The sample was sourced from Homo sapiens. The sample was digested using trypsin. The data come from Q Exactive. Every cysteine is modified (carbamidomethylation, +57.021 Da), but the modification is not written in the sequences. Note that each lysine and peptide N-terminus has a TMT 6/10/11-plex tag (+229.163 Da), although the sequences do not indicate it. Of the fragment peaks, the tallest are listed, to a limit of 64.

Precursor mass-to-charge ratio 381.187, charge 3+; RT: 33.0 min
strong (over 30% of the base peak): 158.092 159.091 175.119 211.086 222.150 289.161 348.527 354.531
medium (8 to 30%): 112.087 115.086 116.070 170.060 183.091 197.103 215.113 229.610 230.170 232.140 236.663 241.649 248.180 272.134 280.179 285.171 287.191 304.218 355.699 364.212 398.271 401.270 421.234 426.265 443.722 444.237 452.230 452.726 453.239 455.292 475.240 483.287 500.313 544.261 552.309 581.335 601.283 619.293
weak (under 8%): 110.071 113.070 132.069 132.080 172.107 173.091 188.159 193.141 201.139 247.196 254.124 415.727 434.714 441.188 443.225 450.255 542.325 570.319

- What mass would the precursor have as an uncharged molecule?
  Using (m/z − 1.00728) × 3, the mass is 1140.539 Da.

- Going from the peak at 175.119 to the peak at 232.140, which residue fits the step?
  Gap of 57.021 observed, consistent with residue mass 57.021 for glycine (G).

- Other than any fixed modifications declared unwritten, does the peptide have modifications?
  Yes. Modification list: phosphorylation on S4.

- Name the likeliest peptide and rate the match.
  GRGS(+79.97)WGGR, near certain, 99%

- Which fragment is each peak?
  Imm-R-NH3: 112.087
y_1-NH3: 158.092
Imm-W: 159.091
y_1: 175.119
y_2-NH3: 215.113
b_2 2+: 222.150
y_4-NH3 2+: 229.610
tag ion: 230.170
y_2: 232.140
y_3-NH3: 272.134
b_4-H3PO4 2+: 285.171
b_1: 287.191
y_3: 289.161
prec-H3PO4 3+: 348.527
b_2-NH3: 426.265
y_4: 475.240
b_3-NH3: 483.287
b_3: 500.313
y_5-H3PO4: 544.261
y_6-H3PO4: 601.283

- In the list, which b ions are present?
  b1, b2 and b3.